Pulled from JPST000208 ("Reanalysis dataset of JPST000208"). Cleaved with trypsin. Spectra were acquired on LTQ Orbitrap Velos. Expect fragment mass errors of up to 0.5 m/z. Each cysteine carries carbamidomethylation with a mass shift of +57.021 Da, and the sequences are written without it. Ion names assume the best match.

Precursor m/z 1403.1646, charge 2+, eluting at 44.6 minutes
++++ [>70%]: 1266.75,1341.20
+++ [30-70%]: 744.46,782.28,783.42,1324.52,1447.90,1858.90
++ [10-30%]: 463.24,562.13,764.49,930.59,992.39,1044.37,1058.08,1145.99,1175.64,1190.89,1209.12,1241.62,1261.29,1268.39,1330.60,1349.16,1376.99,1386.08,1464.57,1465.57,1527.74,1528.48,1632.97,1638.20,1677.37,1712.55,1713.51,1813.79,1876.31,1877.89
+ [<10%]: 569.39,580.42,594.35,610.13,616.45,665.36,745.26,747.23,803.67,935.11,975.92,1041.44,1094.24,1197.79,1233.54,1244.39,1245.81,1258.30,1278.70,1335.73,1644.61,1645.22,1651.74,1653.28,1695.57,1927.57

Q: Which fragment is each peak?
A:
m/z 569.39: a5
m/z 744.46: y6
m/z 764.49: y13++ or b7-H2O
m/z 782.28: b7
m/z 930.59: y7
m/z 992.39: b9
m/z 1041.44: y8-NH3
m/z 1244.39: y10
m/z 1266.75: y23++
m/z 1278.70: b12
m/z 1324.52: y11-NH3
m/z 1335.73: b13
m/z 1464.57: b14
m/z 1527.74: y13
m/z 1695.57: y15-NH3
m/z 1712.55: y15
m/z 1713.51: y15 iso1
m/z 1813.79: y16
m/z 1858.90: b18-NH3

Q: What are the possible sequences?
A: CLHSVGQPLTGQGEPVSQWPCNPEK
Chance of being right: 0.99

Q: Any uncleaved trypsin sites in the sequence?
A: None present.

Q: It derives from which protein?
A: Phosphoenolpyruvate carboxykinase [GTP], mitochondrial (PCK2, Q16822), residues 210 to 234.

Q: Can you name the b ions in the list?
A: b7, b9, b12, b13 and b14.

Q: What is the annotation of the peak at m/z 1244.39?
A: The signal at m/z 1244.39 is annotated y10: the last 10 residues (VSQWPCNPEK), charge 1+.